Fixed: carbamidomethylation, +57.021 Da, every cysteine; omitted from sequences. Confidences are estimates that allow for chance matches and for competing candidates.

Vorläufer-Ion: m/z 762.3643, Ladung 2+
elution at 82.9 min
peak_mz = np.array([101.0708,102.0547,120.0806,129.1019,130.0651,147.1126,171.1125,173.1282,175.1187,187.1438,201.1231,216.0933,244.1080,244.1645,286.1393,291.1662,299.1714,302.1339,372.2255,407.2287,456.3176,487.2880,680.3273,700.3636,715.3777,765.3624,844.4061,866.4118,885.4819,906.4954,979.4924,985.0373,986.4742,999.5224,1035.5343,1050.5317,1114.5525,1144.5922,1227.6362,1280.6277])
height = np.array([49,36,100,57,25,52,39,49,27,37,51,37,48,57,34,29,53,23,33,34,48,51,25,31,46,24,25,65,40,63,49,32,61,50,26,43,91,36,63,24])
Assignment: GWTEALTMM[Oxidation]PVGSK
Certainty: weak, 55%
Other possibilities: GWTEALTM[Oxidation]MPVGSK [weak, 45%]
The site of the modification is ambiguous.
What each peak is under the best match:
102.0547	E immonium
129.1019	y1-H2O
147.1126	y1
244.1080	b2
291.1662	y3
302.1339	internal TEA
372.2255	y4-H2O
487.2880	y5
765.3624	y7
866.4118	y8
979.4924	y9
1050.5317	y10
1280.6277	y12

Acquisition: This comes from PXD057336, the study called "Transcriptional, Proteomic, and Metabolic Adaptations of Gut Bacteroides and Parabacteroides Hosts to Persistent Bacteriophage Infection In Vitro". For digestion, trypsin was used. Instrument: Orbitrap Exploris 480, HCD.